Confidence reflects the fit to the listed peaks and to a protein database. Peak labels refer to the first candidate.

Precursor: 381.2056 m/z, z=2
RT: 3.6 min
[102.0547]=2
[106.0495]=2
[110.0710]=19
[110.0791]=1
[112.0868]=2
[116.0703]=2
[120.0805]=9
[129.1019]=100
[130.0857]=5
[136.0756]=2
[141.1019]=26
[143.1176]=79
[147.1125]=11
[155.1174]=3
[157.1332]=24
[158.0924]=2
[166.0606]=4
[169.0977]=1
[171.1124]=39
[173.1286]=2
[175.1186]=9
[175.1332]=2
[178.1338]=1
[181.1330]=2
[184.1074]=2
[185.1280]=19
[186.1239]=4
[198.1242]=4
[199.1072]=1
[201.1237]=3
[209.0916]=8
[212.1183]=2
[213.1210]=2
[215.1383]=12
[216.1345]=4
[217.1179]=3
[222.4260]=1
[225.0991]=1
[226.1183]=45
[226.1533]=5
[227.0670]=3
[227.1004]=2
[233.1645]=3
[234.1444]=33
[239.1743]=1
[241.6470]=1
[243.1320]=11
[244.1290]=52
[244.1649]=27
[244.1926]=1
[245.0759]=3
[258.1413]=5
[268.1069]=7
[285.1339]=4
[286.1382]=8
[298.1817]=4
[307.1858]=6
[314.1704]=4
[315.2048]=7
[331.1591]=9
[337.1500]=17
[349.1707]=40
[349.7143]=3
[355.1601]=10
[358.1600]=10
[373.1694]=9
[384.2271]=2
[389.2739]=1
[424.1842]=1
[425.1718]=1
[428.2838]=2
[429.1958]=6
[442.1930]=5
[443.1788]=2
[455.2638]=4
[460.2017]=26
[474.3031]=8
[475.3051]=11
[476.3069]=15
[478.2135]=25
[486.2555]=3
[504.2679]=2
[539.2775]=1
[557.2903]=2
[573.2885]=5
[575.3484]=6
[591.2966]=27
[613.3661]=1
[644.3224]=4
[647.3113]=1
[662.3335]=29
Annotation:
* 102.0547 = Imm-E
* 106.0495 = y1
* 143.1176 = a2
* 171.1124 = b2
* 216.1345 = y2-H2O
* 217.1179 = y2-NH3
* 234.1444 = y2
* 314.1704 = internal ALE
* 331.1591 = y3-H2O
* 349.1707 = y3
* 355.1601 = internal EDK-H2O
* 358.1600 = internal LED
* 373.1694 = internal EDK
* 429.1958 = internal ALED
* 460.2017 = y4-H2O
* 478.2135 = y4
* 486.2555 = internal LEDK
* 573.2885 = y5-H2O
* 591.2966 = y5
* 644.3224 = y6-H2O
* 662.3335 = y6
Peptide: VALEDKS, probability 98%
PTMs: none
Elemental formula: C32H56N8O13
Calculated mass: 760.3967 Da
Share of listed intensity explained: 39%
Cleavages seen: 6 of 6
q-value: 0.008
Neutral mass: 760.397 Da
Stretches of unproven order: none

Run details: Protein digestion was performed with trypsin. Tandem mass spectra were obtained on Orbitrap Fusion Lumos.